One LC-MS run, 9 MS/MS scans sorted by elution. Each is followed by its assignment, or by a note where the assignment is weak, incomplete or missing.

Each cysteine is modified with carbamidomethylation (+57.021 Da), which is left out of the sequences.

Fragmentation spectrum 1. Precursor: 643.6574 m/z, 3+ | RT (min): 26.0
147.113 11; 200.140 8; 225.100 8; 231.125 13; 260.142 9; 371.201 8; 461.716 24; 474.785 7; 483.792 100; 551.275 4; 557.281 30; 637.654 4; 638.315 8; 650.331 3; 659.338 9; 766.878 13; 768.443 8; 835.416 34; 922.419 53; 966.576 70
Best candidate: MKHSQPVAKPAHMDHSK (prob. 90%)
Ion assignments: 147.113 -> y1, 371.201 -> y3, 922.419 -> y8, 461.716 -> y8 2+, 659.338 -> y12 2+, 766.878 -> y14 2+, 835.416 -> y15 2+, 557.281 -> y15 3+, 260.142 -> b2, 650.331 -> y12-H2O 2+, 637.654 -> p-H2O 3+

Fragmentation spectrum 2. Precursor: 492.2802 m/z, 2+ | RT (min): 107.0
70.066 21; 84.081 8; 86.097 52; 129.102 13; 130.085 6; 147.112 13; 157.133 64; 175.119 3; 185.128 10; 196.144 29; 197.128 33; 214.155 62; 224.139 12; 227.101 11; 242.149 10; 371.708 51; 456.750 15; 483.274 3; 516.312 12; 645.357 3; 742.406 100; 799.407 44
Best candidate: QLPELVER (prob. 95%)
Ion assignments: 175.119 -> y1, 516.312 -> y4, 645.357 -> y5, 742.406 -> y6, 371.708 -> y6 2+, 242.149 -> b2, 224.139 -> b2-H2O, 214.155 -> a2, 483.274 -> p-H2O 2+, 227.101 -> int PE, 70.066 -> P immonium, 86.097 -> L/I immonium

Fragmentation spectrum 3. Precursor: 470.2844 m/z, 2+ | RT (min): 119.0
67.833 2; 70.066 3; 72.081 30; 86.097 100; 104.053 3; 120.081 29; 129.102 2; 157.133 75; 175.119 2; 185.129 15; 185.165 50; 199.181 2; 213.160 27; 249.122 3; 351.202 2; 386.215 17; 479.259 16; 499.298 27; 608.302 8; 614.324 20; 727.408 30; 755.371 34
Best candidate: VLIDIPNR (prob. 99%)
Ion assignments: 175.119 -> y1, 386.215 -> y3, 499.298 -> y4, 614.324 -> y5, 727.408 -> y6, 213.160 -> b2, 185.165 -> a2, 70.066 -> P immonium, 72.081 -> V immonium, 86.097 -> L/I immonium
Apparently also in the isolation window: AIFEGAGFK (2+), giving 185.129 -> b2, 351.202 -> y3, 479.259 -> y5, 608.302 -> y6, 755.371 -> y7

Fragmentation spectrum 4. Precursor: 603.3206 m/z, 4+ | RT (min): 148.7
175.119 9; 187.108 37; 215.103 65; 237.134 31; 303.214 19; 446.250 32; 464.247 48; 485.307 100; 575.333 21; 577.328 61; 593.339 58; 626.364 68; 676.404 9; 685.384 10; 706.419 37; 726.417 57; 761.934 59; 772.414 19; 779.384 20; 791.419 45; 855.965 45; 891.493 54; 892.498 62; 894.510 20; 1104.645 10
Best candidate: HVLVGSLFDEQGKDLSAEPLQK (prob. 90%)
Ion assignments: 485.307 -> y4, 685.384 -> y6, 772.414 -> y7, 779.384 -> y14 2+, 237.134 -> b2, 593.339 -> b6, 706.419 -> b7, 575.333 -> b6-H2O

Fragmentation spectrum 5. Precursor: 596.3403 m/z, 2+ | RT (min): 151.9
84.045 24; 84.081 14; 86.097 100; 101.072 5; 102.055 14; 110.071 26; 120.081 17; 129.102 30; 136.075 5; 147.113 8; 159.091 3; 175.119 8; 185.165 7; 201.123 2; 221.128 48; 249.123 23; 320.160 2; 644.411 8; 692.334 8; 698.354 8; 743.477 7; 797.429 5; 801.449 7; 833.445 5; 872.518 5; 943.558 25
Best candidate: TFAEVLDRIK (prob. 99%)
Ion assignments: 147.113 -> y1, 644.411 -> y5, 743.477 -> y6, 872.518 -> y7, 943.558 -> y8, 249.123 -> b2, 320.160 -> b3, 129.102 -> y1-H2O, 221.128 -> a2, 84.045 -> E-H2O immonium, 84.081 -> K-NH3 immonium, 86.097 -> L/I immonium, 102.055 -> E immonium, 120.081 -> F immonium

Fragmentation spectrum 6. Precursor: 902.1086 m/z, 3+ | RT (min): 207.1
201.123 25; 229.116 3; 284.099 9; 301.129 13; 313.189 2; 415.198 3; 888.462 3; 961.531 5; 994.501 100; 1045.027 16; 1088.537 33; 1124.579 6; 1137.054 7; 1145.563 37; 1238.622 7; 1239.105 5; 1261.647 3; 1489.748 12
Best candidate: DIWNSTPDALASTAHYLQSSGWKR (prob. 90%)
Ion assignments: 961.531 -> y8, 1124.579 -> y9, 1261.647 -> y10, 888.462 -> y16 2+, 994.501 -> y18 2+, 1045.027 -> y19 2+, 1088.537 -> y20 2+, 1145.563 -> y21 2+, 1238.622 -> y22 2+, 229.116 -> b2, 415.198 -> b3, 1137.054 -> y21-NH3 2+, 201.123 -> a2, 301.129 -> int WN

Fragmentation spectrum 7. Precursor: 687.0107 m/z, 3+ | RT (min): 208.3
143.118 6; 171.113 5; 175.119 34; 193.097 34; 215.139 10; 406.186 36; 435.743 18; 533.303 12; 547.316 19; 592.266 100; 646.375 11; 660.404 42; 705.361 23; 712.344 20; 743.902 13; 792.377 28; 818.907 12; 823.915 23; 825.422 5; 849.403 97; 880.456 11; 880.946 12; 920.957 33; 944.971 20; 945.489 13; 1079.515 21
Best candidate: SSTWHILGAGSLGSLWACR (prob. 90%)
Ion assignments: 175.119 -> y1, 406.186 -> y3, 592.266 -> y4, 705.361 -> y5, 792.377 -> y6, 849.403 -> y7, 712.344 -> b6, 825.422 -> b7, 1079.515 -> b11-H2O, 143.118 -> int LG-CO, 171.113 -> int LG

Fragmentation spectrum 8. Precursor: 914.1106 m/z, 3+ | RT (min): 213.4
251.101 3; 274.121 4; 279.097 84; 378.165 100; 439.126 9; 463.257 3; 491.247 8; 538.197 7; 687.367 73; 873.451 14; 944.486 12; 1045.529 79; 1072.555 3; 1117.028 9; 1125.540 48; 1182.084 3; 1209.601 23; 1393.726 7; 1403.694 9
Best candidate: YDVICPLDNAWALHQAWPNSELK (prob. 90%)
Ion assignments: 687.367 -> y6, 873.451 -> y7, 944.486 -> y8, 1072.555 -> y9, 1209.601 -> y10, 1393.726 -> y12, 1045.529 -> y18 2+, 1125.540 -> y19 2+, 1182.084 -> y20 2+, 279.097 -> b2, 378.165 -> b3, 491.247 -> b4, 1117.028 -> y19-NH3 2+, 251.101 -> a2, 463.257 -> a4, 274.121 -> int IC

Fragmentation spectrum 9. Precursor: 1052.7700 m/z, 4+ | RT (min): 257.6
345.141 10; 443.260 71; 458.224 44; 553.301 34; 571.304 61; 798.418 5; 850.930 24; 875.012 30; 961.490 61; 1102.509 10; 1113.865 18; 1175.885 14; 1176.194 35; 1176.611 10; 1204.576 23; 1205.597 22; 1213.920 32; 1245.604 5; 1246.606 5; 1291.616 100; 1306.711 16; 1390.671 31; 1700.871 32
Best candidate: LLDGTAIGETGPSGVYLTEHFAMFPAAAVSGWYFAHPQAK (prob. 60%)
Ion assignments: 443.260 -> y4, 798.418 -> y7, 961.490 -> y8, 1204.576 -> y10, 1291.616 -> y11, 1390.671 -> y12, 1700.871 -> y16, 850.930 -> y16 2+, 571.304 -> b6, 553.301 -> b6-H2O, 1245.604 -> b24-H2O 2+, 345.141 -> int DGTA

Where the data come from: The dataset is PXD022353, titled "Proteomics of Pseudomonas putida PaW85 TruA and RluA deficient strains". The specimen is from Pseudomonas putida KT2440. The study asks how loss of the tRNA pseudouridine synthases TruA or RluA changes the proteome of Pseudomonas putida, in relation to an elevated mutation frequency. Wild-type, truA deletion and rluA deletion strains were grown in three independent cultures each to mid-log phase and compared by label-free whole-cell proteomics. Recorded for this sample: strain: PaW85 (KT2440 isogenic); material: whole cells; genotype: wild type; medium: M9 glucose + casamino acids; time: mid-log phase. Protease: trypsin. Measurements were performed with LTQ Orbitrap XL as the instrument.